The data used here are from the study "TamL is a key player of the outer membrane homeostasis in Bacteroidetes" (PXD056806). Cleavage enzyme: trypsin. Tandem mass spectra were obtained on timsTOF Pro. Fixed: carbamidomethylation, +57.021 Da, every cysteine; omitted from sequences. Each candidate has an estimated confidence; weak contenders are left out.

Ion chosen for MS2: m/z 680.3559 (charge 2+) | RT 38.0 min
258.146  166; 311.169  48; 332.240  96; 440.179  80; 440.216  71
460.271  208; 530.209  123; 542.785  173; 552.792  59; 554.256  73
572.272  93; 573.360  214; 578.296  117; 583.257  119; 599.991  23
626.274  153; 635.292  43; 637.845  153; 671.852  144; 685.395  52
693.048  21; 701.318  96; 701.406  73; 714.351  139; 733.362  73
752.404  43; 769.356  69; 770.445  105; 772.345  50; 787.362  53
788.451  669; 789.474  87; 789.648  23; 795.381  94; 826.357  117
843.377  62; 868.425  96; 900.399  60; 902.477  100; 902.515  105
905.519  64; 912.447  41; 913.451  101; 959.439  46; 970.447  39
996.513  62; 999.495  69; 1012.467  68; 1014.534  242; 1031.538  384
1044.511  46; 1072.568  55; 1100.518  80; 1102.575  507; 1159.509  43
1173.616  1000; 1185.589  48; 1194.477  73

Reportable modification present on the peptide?
Modifications to report: none.

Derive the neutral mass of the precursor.
In daltons, 1358.697, from (m/z − 1.00728) × 2.

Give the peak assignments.
460.27,y4+
573.36,y5+
701.41,y6+
788.45,y7+
902.48,y8+
1031.54,y9+
1102.58,y10+
1173.62,y11+
258.15,b3+
572.27,b6+
787.36,b8+
1100.52,b11+
770.45,y7-H2O+
542.79,y10-H2O++
578.30,y11-H2O++
311.17,b4-H2O+
440.22,b5-H2O+
554.26,b6-H2O+
769.36,b8-H2O+
1012.47,b10-NH3+
671.85,precursor-NH3++

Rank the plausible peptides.
SVAAENSQLEALK
How sure: confident, 99%
Runners-up: nothing close

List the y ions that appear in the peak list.
y4, y5, y6, y7, y8, y9, y10 and y11.

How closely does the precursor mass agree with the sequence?
The calculated value is m/z 680.3594, and the resulting error is -5.1 ppm.

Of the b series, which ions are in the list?
b3, b6, b8 and b11.